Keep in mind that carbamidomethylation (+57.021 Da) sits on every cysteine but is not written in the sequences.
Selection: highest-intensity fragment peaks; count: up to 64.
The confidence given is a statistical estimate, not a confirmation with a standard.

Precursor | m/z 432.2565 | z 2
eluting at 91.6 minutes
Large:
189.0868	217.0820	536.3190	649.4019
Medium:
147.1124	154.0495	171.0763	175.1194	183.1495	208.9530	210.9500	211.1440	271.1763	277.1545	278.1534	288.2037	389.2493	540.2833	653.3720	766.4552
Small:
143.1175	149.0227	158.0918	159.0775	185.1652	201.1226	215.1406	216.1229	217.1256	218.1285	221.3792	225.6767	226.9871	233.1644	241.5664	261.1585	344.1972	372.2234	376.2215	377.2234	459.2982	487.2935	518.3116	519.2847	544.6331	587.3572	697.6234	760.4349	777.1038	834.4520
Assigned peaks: 147.1124 -> y1+ +K | 278.1534 -> y2+ +M | 377.2234 -> y3+ +V | 540.2833 -> y4+ +Y | 653.3720 -> y5+ +L | 766.4552 -> y6+ +L | 211.1440 -> b2+ +PL | 487.2935 -> b4+ +LY | 183.1495 -> a2+ | 459.2982 -> a4+
Proposed peptide: PLLYVMK [90%]
Formula: C42H70N8O9S | Mass error: -0.2 ppm | Bonds covered: 6 of 6 | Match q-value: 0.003 | Protein: Membrane protein insertase YidC (yidC, A0A150WQK8) | Residues: 339-345 | Order not shown by the fragments: none

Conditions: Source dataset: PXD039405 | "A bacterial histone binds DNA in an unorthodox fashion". Sample conditions: organism: Bdellovibrio bacteriovorus; material: cells; extract: whole cell extract; method: Q Exactive, HCD, 120 min gradient. The proteins were cleaved with trypsin. Peptide fragmentation: HCD.